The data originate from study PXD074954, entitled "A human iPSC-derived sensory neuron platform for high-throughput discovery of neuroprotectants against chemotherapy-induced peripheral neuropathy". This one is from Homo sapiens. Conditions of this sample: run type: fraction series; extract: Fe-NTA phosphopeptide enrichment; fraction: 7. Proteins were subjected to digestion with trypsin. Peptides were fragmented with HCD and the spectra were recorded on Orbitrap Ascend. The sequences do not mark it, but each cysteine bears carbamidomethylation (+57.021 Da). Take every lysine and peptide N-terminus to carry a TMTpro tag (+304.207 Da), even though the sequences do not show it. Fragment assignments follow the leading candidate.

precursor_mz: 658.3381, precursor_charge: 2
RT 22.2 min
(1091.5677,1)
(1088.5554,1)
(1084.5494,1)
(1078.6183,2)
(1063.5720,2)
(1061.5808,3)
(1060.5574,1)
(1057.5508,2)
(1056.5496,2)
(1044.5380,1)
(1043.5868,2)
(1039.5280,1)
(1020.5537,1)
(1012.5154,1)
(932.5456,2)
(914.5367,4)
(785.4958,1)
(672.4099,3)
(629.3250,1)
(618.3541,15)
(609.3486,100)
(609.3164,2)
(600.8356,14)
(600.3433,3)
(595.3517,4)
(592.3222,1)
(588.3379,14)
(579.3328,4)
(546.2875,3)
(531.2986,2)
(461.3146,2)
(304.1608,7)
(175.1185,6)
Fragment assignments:
- 175.1185: y1 +R
- 304.1608: y2 +E
- 546.2875: y4 +IE
- 461.3146: b1 +R
- 1012.5154: b5
- 629.3250: y5-98
- 672.4099: b3-98
- 785.4958: b4-98
- 914.5367: b5-98
- 1043.5868: b6-98
- 609.3486: parent-98^2
Call: RQT[+79.9663]IEER
Conf.: near certain
PTMs: phosphorylation on T3 | Calculated mass: 1314.6618 Da | Bonds covered: 4 of 6 | Order not fixed by the main ion series: Q2-T3, I4-E5